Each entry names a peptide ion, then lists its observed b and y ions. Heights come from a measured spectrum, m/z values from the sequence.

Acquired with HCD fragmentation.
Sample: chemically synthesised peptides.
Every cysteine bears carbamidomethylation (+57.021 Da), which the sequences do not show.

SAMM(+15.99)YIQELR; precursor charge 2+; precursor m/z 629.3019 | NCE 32
545.304 = 999 y4
821.452 = 832 y6
175.119 = 450 y1
658.388 = 428 y5
290.117 = 260 b3
288.203 = 240 y2
968.487 = 235 y7
159.076 = 230 b2
417.246 = 133 y3
437.152 = 124 b4
550.267 = 94 y8++
484.747 = 75 y7++
1099.527 = 63 y8
600.216 = 23 b5
713.300 = 22 b6
970.401 = 7 b8
1083.485 = 6 b9
585.786 = 3 y9++

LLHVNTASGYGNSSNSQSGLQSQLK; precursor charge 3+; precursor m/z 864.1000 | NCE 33
147.113 = 999 y1
1056.547 = 480 b10
260.197 = 430 y2
538.291 = 352 y10++
749.430 = 233 b7
227.175 = 225 b2
463.303 = 157 b4
893.484 = 132 b9
528.777 = 103 b10++
364.234 = 101 b3

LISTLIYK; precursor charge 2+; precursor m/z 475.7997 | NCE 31
724.424 = 999 y6
310.176 = 299 y2
227.175 = 202 b2
415.255 = 158 b4
837.508 = 140 y7
147.113 = 102 y1
423.260 = 93 y3
637.392 = 50 y5
536.344 = 29 y4
314.207 = 16 b3
528.339 = 15 b5
419.258 = 1 y7++